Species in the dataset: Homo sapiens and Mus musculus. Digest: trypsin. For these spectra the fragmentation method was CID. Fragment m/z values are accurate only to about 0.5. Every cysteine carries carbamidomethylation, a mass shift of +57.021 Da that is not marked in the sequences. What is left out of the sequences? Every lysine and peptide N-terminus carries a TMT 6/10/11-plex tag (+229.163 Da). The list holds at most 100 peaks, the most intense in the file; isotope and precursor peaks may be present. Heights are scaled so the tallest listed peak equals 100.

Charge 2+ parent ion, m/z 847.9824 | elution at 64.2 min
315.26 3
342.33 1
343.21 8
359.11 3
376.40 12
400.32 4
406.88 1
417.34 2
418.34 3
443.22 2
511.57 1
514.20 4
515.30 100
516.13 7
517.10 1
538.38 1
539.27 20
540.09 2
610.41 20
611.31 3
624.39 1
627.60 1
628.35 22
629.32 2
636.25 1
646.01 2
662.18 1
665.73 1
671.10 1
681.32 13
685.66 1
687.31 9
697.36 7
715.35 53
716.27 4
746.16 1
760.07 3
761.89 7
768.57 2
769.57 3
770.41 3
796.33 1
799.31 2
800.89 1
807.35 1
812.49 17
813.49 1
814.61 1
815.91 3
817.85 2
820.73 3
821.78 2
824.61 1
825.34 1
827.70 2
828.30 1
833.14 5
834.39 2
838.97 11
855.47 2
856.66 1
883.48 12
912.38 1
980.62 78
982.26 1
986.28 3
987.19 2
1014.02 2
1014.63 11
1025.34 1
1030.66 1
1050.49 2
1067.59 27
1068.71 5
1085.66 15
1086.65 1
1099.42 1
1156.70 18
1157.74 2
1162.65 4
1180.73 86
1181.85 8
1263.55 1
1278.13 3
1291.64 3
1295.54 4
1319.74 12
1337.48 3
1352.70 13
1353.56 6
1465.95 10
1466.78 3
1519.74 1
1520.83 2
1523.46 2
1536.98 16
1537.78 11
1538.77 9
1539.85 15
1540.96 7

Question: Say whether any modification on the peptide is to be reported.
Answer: None to report.

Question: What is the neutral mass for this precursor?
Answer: Evaluating 2 × (m/z − 1.00728) gives 1693.950 Da.

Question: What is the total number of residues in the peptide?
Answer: 12 amino acid residues.

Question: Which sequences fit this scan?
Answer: LGDLSPAMAAYK
Match confidence: secure

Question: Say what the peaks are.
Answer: 376.40 is y1, 539.27 is y2, 681.32 is y4, 980.62 is y7, 1067.59 is y8, 1180.73 is y9, 1352.70 is y11, 343.21 is b1, 400.32 is b2, 515.30 is b3, 628.35 is b4, 715.35 is b5, 1014.63 is b8, 1085.66 is b9, 1156.70 is b10, 1319.74 is b11, 1162.65 is y9-H2O, 697.36 is b5-H2O, 315.26 is a1, 687.31 is a5, 855.47 is a7, 1291.64 is a11, 610.41 is y3 or b4-H2O, 812.49 is y5 or b6, 883.48 is y6 or b7, 838.97 is precursor-H2O++, 516.13 is b3 isotope, 540.09 is y2 isotope, 629.32 is b4 isotope, 716.27 is b5 isotope, 1068.71 is y8 isotope, 1086.65 is b9 isotope, 1157.74 is b10 isotope, 1181.85 is y9 isotope, 1353.56 is y11 isotope

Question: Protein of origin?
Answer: Gem-associated protein 5 (Gemin5, Q8BX17, Mus musculus), residues 1262 to 1273.